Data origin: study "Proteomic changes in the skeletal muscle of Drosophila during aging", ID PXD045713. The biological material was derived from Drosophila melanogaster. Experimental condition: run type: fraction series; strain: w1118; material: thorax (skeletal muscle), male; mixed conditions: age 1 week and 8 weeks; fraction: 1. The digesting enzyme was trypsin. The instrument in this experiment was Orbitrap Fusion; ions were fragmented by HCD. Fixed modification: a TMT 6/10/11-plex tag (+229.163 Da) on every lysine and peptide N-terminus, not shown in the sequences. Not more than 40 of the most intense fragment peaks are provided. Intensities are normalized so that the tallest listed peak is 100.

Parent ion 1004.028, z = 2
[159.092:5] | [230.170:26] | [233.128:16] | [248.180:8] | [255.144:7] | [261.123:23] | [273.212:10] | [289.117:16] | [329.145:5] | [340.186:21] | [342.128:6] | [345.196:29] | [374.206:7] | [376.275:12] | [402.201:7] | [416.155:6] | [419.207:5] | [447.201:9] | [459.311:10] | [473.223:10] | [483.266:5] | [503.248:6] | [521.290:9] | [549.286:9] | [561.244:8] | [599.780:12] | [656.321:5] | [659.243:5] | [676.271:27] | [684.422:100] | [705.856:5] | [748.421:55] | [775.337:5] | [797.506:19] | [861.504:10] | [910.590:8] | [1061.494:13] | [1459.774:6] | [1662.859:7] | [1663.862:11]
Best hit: DGFPLIEQTFFPNPR (tentative, 60%)
Fragment ions:
[159.092:5] unassigned | [230.170:26] intact tag | [233.128:16] unassigned | [248.180:8] unassigned | [255.144:7] y2-NH3+ | [261.123:23] unassigned | [273.212:10] unassigned | [289.117:16] unassigned | [329.145:5] unassigned | [340.186:21] unassigned | [342.128:6] unassigned | [345.196:29] b1+ | [374.206:7] unassigned | [376.275:12] unassigned | [402.201:7] unassigned | [416.155:6] unassigned | [419.207:5] unassigned | [447.201:9] unassigned | [459.311:10] unassigned | [473.223:10] unassigned | [483.266:5] y4+ | [503.248:6] unassigned | [521.290:9] a3+ | [549.286:9] b3+ | [561.244:8] unassigned | [599.780:12] unassigned | [656.321:5] unassigned | [659.243:5] unassigned | [676.271:27] unassigned | [684.422:100] unassigned | [705.856:5] unassigned | [748.421:55] unassigned | [775.337:5] unassigned | [797.506:19] unassigned | [861.504:10] unassigned | [910.590:8] unassigned | [1061.494:13] unassigned | [1459.774:6] unassigned | [1662.859:7] y14+ | [1663.862:11] y14+ iso1